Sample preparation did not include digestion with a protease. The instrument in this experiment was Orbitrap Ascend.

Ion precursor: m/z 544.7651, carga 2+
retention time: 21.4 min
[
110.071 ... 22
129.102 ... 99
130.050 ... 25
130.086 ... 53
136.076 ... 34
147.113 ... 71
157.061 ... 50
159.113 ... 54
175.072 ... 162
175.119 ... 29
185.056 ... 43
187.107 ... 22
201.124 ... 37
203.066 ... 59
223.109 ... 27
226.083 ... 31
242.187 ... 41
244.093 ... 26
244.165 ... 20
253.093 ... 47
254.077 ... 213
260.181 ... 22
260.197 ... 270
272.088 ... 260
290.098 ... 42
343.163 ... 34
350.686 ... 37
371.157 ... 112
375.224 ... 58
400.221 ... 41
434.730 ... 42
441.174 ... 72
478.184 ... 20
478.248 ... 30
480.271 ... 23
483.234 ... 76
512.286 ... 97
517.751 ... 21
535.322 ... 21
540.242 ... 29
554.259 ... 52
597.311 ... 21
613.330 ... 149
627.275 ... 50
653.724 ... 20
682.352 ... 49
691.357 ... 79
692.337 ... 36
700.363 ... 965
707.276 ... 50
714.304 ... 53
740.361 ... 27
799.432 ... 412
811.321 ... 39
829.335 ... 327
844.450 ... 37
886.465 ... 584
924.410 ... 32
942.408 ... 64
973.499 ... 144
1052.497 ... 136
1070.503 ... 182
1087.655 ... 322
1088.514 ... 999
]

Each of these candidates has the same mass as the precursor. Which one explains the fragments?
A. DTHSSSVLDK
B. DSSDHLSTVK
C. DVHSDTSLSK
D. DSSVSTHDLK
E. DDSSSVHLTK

D, peptide DSSVSTHDLK. b and y ions that find a matching peak: 6 for A, 8 for B, 3 for C, 16 for D and 3 for E.

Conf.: 0.99
Annotated peaks: Imm-H (110.071), y1-H2O (129.102), y1-NH3 (130.086), y1 (147.113), int(SV-CO) (159.113), a2 (175.072), b2-H2O (185.056), int(SV) (187.107), b2 (203.066), y2-H2O (242.187), int(HD) (253.093), y2 (260.197), b3-H2O (272.088), b3 (290.098), y6++ (350.686), b4-H2O (371.157), y3 (375.224), y7++ (400.221), y8-H2O++ (434.730), int(STHD) (441.174), y9-H2O++ (478.248), y4 (512.286), y5 (613.330), y6-H2O (682.352), y6 (700.363), b7 (714.304), y7 (799.432), b8-H2O (811.321), b8 (829.335), y8 (886.465), b9-H2O (924.410), b9 (942.408), y9 (973.499)